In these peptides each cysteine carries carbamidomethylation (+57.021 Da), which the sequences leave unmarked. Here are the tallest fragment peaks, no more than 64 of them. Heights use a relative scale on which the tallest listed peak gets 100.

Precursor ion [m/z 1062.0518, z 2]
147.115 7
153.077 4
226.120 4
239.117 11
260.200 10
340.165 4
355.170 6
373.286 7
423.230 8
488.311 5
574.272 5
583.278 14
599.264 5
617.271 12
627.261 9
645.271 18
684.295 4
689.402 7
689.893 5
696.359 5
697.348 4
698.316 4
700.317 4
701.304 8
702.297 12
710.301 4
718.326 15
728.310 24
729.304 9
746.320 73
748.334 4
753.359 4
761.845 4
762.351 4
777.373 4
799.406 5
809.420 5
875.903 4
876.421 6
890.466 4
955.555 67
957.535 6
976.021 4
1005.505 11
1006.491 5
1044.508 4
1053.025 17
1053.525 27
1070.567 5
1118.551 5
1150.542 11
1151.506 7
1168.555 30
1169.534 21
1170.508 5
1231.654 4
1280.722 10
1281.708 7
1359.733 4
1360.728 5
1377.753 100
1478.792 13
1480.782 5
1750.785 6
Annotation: 147.115 y1 +K; 260.200 y2 +L; 373.286 y3 +I; 488.311 y4 +D; 955.555 y8; 1070.567 y9 +D; 1280.722 y11 +PL; 1377.753 y12 +P; 689.402 y12++; 1478.792 y13 +T; 976.021 y17++; 645.271 b6; 746.320 b7 +T; 1168.555 b11; 761.845 b14++ +PQE; 1750.785 b16 +LD; 875.903 b16++; 1359.733 y12-H2O; 1360.728 y12-NH3; 627.261 b6-H2O; 728.310 b7-H2O; 1150.542 b11-H2O; 617.271 a6; 718.326 a7; 1053.025 p-H2O++; 1053.525 p-NH3++; 226.120 internal PQ; 239.117 internal TH; 340.165 internal THT; 423.230 internal PPLD; 583.278 internal PQELD; 696.359 internal PQELDI; 762.351 b14++ M+1
Peptide call: GDSFTHTPPLDPQELDILK (0.99)
Mods: none | Monoisotopic mass: 2122.0582 Da | Cleavages seen: 11 of 18 | Source protein: Epidermal growth factor receptor (EGFR, P00533) | Position in protein: 378-396 | Species: Homo sapiens | Order taken from the database: G1-D2, S3-H6, P9-L10, P12-E14

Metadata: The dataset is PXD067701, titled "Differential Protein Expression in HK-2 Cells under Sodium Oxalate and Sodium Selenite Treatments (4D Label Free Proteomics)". The origin of the sample is Homo sapiens. Recorded for this sample: strain: HK-2; material: cells. Enzymatic digestion was performed using trypsin. Instrument: Q Exactive (fragmentation by HCD).